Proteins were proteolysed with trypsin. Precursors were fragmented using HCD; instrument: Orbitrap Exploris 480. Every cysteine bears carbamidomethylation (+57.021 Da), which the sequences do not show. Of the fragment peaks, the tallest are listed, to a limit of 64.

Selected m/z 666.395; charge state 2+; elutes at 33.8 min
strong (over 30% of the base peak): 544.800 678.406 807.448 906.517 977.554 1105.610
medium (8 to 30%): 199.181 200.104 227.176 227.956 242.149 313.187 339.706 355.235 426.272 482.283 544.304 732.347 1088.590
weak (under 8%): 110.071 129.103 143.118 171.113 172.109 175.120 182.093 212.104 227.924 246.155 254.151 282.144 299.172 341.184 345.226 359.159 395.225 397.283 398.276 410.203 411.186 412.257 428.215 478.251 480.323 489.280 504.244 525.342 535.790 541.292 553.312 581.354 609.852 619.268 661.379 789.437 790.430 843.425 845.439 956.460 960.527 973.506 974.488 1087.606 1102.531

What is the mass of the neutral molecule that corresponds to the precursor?
(m/z − 1.00728) × 2 = 1330.775 Da.

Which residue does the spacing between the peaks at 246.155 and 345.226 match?
Gap 99.071: valine (V), residue mass 99.068.

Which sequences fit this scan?
LLQAVEPVHVAR
Confidence in the match: 0.99

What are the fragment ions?
175.12: y1; 246.16: y2; 345.23: y3; 482.28: y4; 581.35: y5; 678.41: y6; 339.71: y6^2; 807.45: y7; 906.52: y8; 977.55: y9; 489.28: y9^2; 1105.61: y10; 553.31: y10^2; 609.85: y11^2; 227.18: b2; 355.24: b3; 426.27: b4; 525.34: b5; 661.38: y6-NH3; 789.44: y7-H2O; 790.43: y7-NH3; 395.23: y7-H2O^2; 960.53: y9-NH3; 1087.61: y10-H2O; 1088.59: y10-NH3; 544.30: y10-H2O^2; 544.80: y10-NH3^2; 199.18: a2; 398.28: a4; 143.12: internal AV-CO; 171.11: internal AV; 172.11: internal QA-CO; 200.10: internal QA; 242.15: internal LQ; 299.17: internal QAV; 313.19: internal LQA; 412.26: internal LQAV; 428.22: internal QAVE; 110.07: imm. H